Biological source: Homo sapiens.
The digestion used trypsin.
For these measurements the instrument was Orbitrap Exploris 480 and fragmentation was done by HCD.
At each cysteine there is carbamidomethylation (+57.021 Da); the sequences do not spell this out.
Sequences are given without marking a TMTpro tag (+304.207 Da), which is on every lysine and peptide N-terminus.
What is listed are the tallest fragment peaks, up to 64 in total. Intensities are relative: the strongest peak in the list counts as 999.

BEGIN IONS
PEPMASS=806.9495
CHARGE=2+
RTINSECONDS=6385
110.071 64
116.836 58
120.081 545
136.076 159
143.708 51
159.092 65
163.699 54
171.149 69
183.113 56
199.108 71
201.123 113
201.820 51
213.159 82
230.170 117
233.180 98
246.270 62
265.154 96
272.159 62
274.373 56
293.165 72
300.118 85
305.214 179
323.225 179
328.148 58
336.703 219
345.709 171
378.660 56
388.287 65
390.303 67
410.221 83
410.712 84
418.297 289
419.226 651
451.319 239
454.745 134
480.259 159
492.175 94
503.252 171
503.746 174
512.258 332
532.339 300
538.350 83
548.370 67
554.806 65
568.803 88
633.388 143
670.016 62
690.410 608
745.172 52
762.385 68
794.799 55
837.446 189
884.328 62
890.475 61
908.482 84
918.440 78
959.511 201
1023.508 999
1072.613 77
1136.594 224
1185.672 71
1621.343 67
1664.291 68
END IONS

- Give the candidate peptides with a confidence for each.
  INTGM(ox)ADILVVF
Estimated confidence: firm, 99%

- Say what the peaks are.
  F immonium: 120.08
y2: 265.15
cleaved tag: 305.21
a1: 390.30
b1: 418.30
b2: 532.34
b3: 633.39
b4: 690.41
b5: 837.45
b6-18: 890.48
b6: 908.48
b7-64: 959.51
b7: 1023.51
b8: 1136.59
b9-64: 1185.67

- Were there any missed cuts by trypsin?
  Missed cleavages: none.

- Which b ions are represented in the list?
  b1, b2, b3, b4, b5, b6, b7 and b8.

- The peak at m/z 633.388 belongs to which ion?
  The m/z 633.388 peak is b3, meaning the first 3 residues (INT), charge 1+.

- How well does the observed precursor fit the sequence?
  Using the theoretical m/z of 806.9506, one obtains an error of -1.4 ppm.